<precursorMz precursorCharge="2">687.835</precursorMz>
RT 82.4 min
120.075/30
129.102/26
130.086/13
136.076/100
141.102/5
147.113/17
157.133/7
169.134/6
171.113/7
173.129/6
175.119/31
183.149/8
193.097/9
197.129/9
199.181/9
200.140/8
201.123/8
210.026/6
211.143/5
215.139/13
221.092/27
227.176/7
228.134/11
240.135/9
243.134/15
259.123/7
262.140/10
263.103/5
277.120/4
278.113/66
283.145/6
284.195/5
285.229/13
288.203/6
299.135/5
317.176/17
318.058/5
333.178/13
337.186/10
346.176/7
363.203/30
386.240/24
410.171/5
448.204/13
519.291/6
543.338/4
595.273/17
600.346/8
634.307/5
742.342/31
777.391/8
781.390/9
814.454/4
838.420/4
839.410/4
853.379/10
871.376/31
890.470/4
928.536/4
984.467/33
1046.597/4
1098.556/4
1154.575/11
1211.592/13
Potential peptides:
#1 YGGLLEFFDADK, probability 99%
Formula: C65H91N13O20 | Explained intensity: 61% | Bonds covered: 11 of 11 | Precursor neutral mass: 1373.655 Da
Fragment ions: y1 = 147.113; y2 = 262.140; y3 = 333.178; y4 = 448.204; y5 = 595.273; y6 = 742.342; y7 = 871.376; y8 = 984.467; y10 = 1154.575; y11 = 1211.592; b2 = 221.092; b3 = 278.113; y1-H2O = 129.102; y1-NH3 = 130.086; y7-H2O = 853.379; a2 = 193.097; internal GL = 171.113; internal LL-CO = 199.181; internal LE-CO = 215.139; internal LL = 227.176; internal GGL = 228.134; internal LE = 243.134; internal FD = 263.103; internal EF = 277.120; internal GLL = 284.195; internal FFD = 410.171; immonium Y = 136.076

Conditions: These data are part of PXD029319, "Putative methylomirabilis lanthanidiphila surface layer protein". Sample species: Candidatus Methylomirabilis lanthanidiphila. The study asks what gives Methylomirabilis lanthanidiphila its polygonal cell shape and identifies its surface layer (S-layer) protein. S-layer patches were enriched from an anaerobic methane-oxidizing bioreactor enrichment culture by SDS boiling and ultracentrifugation, then digested in solution and analysed by shotgun proteomics, including a check for glycosylation. Sample conditions: material: enriched S-layer patches from bioreactor enrichment culture; medium: nitrite mineral medium with methane; extract: S-layer enrichment (SDS boiling, ultracentrifugation). The sample was digested using trypsin. The mass spectrometer used for acquisition was Q Exactive.